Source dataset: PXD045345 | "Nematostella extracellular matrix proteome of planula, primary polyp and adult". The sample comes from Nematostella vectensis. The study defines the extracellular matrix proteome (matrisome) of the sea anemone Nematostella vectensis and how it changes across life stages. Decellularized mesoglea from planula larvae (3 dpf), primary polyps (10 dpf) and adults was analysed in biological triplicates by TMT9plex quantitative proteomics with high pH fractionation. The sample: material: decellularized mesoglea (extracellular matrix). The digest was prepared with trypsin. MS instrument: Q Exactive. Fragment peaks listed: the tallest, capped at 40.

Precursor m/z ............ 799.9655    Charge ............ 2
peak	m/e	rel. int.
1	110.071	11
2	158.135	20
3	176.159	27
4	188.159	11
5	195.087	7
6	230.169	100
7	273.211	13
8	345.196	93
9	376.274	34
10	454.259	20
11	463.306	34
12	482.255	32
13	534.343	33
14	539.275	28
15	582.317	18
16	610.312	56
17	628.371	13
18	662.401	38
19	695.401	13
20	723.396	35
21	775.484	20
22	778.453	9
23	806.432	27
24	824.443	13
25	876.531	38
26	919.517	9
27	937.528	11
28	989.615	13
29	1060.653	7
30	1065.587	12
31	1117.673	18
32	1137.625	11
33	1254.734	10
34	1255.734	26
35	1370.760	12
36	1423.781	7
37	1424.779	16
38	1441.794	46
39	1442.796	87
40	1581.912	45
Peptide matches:
  (+229.16)-DHGAITIQASK(+229.16), 99%
Monoisotopic mass: 1597.9194 Da
Error: -1.8 ppm
Explained intensity: 68%
Bonds covered: 10 of 10
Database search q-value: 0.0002
From protein: Profilin (NEMVEDRAFT_v1g246711, A7SQ65)
Position in protein: 97-107
Species: Nematostella vectensis
Assigned peaks:
- 376.27: y1
- 463.31: y2
- 534.34: y3
- 662.40: y4
- 775.48: y5
- 876.53: y6
- 989.62: y7
- 1060.65: y8
- 1117.67: y9
- 1254.73: y10
- 345.20: b1
- 482.26: b2
- 539.28: b3
- 610.31: b4
- 723.40: b5
- 824.44: b6
- 937.53: b7
- 1065.59: b8
- 806.43: b6-H2O
- 919.52: b7-H2O
- 454.26: a2
- 582.32: a4
- 695.40: a5
- 195.09: int(HG)
- 110.07: immonium H
- 230.17: tag ion